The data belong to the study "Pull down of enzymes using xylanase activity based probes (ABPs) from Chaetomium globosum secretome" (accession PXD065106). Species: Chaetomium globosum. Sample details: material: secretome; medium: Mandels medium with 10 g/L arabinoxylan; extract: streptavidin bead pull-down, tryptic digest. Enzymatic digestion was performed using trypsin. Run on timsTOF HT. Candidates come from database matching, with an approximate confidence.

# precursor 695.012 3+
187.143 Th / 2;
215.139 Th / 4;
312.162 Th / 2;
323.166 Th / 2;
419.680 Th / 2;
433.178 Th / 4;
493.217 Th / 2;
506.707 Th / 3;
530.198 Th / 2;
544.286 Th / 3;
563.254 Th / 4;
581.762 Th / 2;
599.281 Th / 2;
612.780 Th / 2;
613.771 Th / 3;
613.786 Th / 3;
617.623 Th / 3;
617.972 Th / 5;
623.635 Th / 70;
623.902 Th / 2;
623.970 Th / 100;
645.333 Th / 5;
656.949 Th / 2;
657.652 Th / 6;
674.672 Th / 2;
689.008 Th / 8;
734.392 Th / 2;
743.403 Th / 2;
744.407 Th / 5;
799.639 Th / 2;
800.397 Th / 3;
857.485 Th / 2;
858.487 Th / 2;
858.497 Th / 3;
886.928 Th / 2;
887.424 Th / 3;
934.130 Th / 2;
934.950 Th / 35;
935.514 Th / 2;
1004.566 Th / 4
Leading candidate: ITPGDDQNTHFIVTTNGPR
Estimated confidence: fairly high, 90%
Calculated monoisotopic mass: 2082.0130 Da | Cleavages seen: 7 of 18 | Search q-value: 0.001 | Precursor neutral mass: 2082.014 Da | Residues whose order the peaks leave open: I1-T2, P3-D5, D6-H10, T15-R19
What each peak is: 544.286 y5; 645.333 y6; 323.166 y6²⁺; 744.407 y7; 857.485 y8; 1004.566 y9; 800.397 y14²⁺; 934.950 y17²⁺; 623.635 y17³⁺; 215.139 b2; 613.771 b11²⁺; 312.162 y3-NH3; 187.143 a2; 689.008 parent-H2O³⁺; 623.970 y17³⁺+i; 858.487 y8+i